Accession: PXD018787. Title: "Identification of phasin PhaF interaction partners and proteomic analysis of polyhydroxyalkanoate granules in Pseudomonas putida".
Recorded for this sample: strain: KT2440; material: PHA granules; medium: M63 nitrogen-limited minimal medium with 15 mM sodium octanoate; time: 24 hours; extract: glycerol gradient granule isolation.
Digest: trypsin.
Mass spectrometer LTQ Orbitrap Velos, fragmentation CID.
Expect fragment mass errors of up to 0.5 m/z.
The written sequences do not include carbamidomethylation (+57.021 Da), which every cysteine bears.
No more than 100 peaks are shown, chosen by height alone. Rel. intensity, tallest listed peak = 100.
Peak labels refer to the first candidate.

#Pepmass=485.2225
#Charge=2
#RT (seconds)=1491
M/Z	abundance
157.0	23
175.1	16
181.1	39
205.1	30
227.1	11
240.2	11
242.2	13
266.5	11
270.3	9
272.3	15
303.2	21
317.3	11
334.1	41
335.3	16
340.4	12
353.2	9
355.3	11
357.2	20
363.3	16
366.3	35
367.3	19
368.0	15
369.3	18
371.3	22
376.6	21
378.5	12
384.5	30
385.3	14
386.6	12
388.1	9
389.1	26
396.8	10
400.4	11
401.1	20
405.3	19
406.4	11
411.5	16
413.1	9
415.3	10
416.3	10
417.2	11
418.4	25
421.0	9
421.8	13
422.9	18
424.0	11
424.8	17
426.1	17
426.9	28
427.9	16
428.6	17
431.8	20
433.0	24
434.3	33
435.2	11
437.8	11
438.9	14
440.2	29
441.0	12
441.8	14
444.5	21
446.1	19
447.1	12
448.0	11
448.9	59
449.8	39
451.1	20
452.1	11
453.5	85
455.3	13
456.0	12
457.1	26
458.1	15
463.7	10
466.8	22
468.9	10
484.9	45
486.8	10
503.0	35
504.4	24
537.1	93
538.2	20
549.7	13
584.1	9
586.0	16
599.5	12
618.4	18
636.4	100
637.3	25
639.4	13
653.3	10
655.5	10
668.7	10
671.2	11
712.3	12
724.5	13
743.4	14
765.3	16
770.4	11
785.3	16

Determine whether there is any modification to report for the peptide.
Yes, the peptide carries oxidation on M1.

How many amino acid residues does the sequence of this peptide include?
Length: 8 residues.

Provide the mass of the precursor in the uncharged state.
968.430 Da, where the mass equals 2 times (m/z − 1.00728).

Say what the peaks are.
y1	175.1
y2	303.2
y5	636.4
b2	205.1
b3	334.1
y5 M+1	637.3

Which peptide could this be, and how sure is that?
- M(+15.99)GEVAYQR (99%)

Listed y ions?
y1, y2 and y5.

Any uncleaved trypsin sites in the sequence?
None were missed.

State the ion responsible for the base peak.
What appears at m/z 636.4 is y5, namely the last 5 residues (VAYQR), charge 1+.